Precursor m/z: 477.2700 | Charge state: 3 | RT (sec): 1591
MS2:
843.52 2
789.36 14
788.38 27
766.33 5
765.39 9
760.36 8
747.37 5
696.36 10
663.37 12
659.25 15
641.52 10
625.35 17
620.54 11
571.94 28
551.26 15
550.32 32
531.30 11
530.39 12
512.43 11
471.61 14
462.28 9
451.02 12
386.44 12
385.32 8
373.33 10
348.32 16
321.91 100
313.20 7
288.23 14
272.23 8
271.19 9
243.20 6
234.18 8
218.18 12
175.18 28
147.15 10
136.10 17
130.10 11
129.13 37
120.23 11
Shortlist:
1) MRIEEEIRVVR: 99%
Modified residues: none | Calculated mass: 1428.7871 Da | Error: +0.7 ppm | Explained intensity: 46% | Species: Mus musculus | Neutral mass: 1428.788 Da
Ion assignments: y1 = 175.18; b2-NH3 = 271.19; b2 = 288.23; y5^2 = 321.91; y3 = 373.33; y7^2 = 451.02; prec-H2O^3 = 471.61; b4 = 530.39; y9^2 = 571.94; b5 = 659.25; b6 = 788.38; b6 isotope = 789.36

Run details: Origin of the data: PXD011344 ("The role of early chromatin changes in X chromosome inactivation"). The sample derives from Mus musculus. Recorded for this sample: strain: TX1072 female embryonic stem cell line or derived clone; material: embryonic stem cell nuclear extract; extract: anti-FLAG immunoprecipitation, on-bead digest. Cleaved with trypsin. The mass spectrometer used was Orbitrap Fusion, with HCD as the fragmentation method. The fragment scans are low resolution (about ±0.5 m/z).